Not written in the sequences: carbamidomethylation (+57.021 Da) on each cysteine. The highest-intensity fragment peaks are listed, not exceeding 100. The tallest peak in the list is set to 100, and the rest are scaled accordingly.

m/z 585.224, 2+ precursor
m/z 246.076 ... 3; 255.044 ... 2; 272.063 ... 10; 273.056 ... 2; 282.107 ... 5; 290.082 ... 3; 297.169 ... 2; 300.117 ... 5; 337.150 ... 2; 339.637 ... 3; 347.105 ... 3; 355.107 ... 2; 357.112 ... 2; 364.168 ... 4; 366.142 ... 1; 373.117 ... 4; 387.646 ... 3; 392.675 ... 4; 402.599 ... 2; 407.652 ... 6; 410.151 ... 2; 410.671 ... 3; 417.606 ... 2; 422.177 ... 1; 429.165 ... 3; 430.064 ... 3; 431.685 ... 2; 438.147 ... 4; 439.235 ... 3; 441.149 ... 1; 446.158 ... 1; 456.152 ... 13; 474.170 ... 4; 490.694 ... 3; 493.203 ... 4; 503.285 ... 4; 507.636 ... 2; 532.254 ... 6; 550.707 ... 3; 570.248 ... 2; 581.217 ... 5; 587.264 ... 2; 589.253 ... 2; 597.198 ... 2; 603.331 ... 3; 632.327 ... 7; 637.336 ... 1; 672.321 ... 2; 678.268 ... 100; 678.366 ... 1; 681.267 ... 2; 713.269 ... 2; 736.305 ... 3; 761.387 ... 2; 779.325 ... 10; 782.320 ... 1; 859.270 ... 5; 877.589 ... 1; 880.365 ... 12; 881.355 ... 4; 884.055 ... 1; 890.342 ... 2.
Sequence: ECTTPGCCGK, 99%
Elemental formula: C43H72N14O18S3
Calculated monoisotopic mass: 1168.4311 Da
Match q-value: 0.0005
Residues the ladder does not order: E1-C2, G6-C7, C8-K10
Assignments:
- 290.082: b2
- 339.637: y6²⁺
- 364.168: y3
- 373.117: b3-H2O
- 431.685: y8-H2O²⁺
- 474.170: b4-H2O
- 581.217: y5
- 678.268: y6
- 779.325: y7
- 880.365: y8

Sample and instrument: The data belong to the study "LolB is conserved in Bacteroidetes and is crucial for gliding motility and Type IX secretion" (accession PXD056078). Biological source: Flavobacterium johnsoniae. Proteins were cut into peptides with trypsin. The instrument used was timsTOF Pro.